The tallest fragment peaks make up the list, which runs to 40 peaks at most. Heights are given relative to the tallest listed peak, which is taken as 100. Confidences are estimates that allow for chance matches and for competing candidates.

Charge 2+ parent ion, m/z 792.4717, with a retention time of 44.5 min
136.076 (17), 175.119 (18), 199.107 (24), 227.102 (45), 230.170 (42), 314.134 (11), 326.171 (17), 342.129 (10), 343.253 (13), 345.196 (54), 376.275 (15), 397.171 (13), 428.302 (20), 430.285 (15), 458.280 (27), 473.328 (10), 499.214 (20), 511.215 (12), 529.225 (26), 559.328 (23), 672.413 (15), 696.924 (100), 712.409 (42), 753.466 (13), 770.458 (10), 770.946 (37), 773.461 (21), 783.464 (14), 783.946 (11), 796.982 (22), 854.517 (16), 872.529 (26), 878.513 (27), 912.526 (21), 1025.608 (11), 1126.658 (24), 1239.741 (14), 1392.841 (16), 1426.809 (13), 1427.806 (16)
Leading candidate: (tmt)-DITLTVPAGIAAGR (99%)
Formula: C67[13C]4H123N18[15N]O21 | Precursor mass error: +2.7 ppm | Taxon: Oceanidesulfovibrio marinus
Explained peaks:
175.119,y1
712.409,y8
912.526,y10
1025.608,y11
1126.658,y12
1239.741,y13
345.196,b1
458.280,b2
559.328,b3
672.413,b4
773.461,b5
872.529,b6
854.517,b6-18
430.285,a2
783.464,precursor-18^2
230.170,intact tag

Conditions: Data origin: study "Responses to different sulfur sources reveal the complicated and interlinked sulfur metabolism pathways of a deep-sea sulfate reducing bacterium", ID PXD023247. organism=Oceanidesulfovibrio marinus. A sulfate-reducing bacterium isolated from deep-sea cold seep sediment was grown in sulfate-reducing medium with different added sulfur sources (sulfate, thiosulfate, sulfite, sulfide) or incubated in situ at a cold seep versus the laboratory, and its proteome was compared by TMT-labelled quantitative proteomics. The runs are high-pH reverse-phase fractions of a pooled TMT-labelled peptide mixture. Sample details: run type: fraction series; strain: CS1; material: cells. The peptides come from proteins digested with trypsin. Mass spectrometer Q Exactive Plus, fragmentation HCD.